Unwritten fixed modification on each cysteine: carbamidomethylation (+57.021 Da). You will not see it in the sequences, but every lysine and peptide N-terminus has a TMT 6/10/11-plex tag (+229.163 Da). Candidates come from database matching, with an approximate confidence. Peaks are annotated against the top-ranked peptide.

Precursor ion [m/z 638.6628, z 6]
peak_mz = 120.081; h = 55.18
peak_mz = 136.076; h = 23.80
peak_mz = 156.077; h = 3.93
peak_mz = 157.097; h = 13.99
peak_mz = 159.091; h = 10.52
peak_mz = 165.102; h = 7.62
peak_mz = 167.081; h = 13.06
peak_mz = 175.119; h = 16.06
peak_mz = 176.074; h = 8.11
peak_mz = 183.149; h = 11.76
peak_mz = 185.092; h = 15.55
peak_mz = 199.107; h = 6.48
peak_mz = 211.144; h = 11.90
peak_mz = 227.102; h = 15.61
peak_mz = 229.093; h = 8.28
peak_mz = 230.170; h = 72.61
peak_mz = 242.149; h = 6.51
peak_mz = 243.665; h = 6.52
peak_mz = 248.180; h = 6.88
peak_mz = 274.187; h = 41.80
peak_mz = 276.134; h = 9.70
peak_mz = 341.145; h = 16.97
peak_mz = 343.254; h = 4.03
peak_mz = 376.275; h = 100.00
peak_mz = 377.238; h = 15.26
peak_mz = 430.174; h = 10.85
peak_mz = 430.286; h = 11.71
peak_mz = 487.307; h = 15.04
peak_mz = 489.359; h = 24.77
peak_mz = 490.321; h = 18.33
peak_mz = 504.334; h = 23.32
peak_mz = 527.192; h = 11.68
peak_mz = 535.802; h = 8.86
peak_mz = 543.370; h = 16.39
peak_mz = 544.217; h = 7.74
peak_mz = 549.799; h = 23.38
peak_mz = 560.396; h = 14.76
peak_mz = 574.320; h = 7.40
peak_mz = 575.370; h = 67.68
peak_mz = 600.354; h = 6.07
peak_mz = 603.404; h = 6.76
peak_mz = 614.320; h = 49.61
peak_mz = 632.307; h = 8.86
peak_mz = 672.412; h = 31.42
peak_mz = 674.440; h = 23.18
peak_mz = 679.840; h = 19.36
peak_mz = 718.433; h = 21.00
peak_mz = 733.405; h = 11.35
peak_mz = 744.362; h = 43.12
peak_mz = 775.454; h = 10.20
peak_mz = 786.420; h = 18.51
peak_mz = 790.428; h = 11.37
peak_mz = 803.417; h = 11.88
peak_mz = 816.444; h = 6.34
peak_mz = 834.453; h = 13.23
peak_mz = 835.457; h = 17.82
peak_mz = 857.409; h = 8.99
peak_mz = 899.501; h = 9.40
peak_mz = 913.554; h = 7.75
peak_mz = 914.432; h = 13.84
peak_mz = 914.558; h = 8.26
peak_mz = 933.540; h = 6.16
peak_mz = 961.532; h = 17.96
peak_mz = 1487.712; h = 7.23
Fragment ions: 376.275 y1, 504.334 y2, 575.370 y3, 674.440 y4, 377.238 b1, 490.321 b2, 603.404 b3, 718.433 b4, 775.454 b5, 961.532 b6, 549.799 b7++, 614.320 b8++, 679.840 b9++, 1487.712 b10, 744.362 b10++, 857.409 b12++, 914.432 b13++, 487.307 y2-NH3, 933.540 a6, 157.097 internal PS-CO, 167.081 internal PS-H2O, 183.149 internal PL-CO, 185.092 internal PS, 199.107 internal EP-CO, 211.144 internal PL, 227.102 internal EP, 229.093 internal NN, 276.134 internal FQ, 341.145 internal PEN, 430.174 internal PSMN, 527.192 internal HEME, 544.217 internal PSMNN, 120.081 F immonium, 159.091 W immonium, 230.170 tag ion
Candidate peptides:
1. FILDGWHEMEPENPLFQPSPSMNNLVAQK (99%)
PTMs: only the fixed ones; Elemental formula: C168[13C]8H266N40[15N]2O49S2; Bond coverage: 16 of 28; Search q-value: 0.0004; Species: Mus musculus; Observed mass: 3825.933 Da

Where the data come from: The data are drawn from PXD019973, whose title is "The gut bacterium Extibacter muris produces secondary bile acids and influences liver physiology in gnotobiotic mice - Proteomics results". Biological source: Mus musculus. Protein digestion was performed with trypsin. Acquisition instrument: Q Exactive HF.